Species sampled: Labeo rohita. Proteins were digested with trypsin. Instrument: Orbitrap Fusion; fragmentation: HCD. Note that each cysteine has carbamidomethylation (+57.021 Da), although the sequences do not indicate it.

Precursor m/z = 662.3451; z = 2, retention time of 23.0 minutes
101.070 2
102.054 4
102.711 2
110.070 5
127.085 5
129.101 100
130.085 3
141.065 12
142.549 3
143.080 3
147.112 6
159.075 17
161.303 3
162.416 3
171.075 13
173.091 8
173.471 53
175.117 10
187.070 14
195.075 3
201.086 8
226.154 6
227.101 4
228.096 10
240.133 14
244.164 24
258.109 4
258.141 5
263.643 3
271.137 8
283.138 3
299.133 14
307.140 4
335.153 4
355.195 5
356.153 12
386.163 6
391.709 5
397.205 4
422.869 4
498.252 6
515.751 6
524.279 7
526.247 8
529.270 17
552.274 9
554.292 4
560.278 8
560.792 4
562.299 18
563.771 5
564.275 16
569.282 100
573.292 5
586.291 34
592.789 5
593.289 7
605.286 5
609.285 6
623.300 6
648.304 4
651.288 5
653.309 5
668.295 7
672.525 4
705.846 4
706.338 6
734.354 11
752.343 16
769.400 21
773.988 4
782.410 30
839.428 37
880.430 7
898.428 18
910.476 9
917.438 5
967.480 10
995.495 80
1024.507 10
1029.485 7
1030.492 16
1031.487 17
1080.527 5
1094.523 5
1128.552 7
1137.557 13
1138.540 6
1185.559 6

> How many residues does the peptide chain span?
Length: 12 residues.

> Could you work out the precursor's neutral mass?
A neutral mass of 1322.676 Da follows from (m/z − 1.00728) × 2.

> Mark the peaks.
mz,ion
147.112,y1 +K
244.164,y2 +P
573.292,y5 +AEE
769.400,y7 +PV
995.495,y9 +PE
498.252,y9^2
562.299,y10^2 +K
201.086,b2 +AE
1080.527,b10
129.101,y1-H2O
130.085,y1-NH3
226.154,y2-H2O
355.195,y3-H2O
880.430,y8-H2O
734.354,b7-NH3
173.091,a2
102.054,Imm-E

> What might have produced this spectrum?
1. AEKPEPVAEEPK (0.98)

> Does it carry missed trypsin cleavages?
No site was missed.

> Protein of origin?
A-kinase anchor 12-like isoform X1 (ROHU_036451, A0A498NCA7), residues 624 to 635 (other genes whose proteins hold it: 1).

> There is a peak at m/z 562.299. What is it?
The ion observed at m/z 562.299 is y10^2. It represents the last 10 residues (KPEPVAEEPK), charge 2+.